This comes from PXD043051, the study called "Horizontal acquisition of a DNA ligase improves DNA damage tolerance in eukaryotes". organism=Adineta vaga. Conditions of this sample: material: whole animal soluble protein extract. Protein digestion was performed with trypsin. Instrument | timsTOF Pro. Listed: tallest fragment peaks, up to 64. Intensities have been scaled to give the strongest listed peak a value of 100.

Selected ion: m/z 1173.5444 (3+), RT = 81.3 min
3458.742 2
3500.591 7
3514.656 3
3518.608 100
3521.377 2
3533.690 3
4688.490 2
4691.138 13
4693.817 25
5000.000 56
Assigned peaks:
* 3518.608 = parent+
Candidate sequences: {"EGYGLSWNPNASGHILSASDDHTIC(cam)FWNIEK": 0.60}